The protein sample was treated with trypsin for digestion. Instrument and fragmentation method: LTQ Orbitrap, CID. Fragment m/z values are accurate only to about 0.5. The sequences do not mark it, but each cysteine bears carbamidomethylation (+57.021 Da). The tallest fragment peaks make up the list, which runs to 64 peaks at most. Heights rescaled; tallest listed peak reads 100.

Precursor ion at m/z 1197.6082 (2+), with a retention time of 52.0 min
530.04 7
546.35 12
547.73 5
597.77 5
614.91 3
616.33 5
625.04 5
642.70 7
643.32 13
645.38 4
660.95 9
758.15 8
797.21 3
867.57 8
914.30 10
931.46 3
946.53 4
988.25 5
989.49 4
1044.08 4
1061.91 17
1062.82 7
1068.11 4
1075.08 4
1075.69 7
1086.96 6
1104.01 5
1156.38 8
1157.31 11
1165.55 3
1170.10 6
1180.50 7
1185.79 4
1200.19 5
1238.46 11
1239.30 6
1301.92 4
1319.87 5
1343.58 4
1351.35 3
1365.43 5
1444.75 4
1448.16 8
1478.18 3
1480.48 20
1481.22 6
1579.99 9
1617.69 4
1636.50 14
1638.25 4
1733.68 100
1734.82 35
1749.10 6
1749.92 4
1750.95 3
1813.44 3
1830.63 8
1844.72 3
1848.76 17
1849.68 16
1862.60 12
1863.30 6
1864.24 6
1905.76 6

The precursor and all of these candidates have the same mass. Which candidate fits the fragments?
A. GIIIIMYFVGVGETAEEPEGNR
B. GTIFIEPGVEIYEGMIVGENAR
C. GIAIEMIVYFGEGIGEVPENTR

It is B, GTIFIEPGVEIYEGMIVGENAR.

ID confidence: 99%
Fragment ions:
546.35: y5
1238.46: y11
1351.35: y12
1480.48: y13
1733.68: y16
867.57: y16++
1862.60: y17
988.25: y18++
1061.91: y19++
660.95: b6
914.30: b9
1156.38: b11
1848.76: b17
1905.76: b18
1844.72: y17-H2O
643.32: b6-H2O
797.21: b8-H2O
1830.63: b17-H2O
758.15: y7 or b7
1636.50: y15 or b15
1239.30: y11 M+1
1734.82: y16 M+1
1849.68: b17 M+1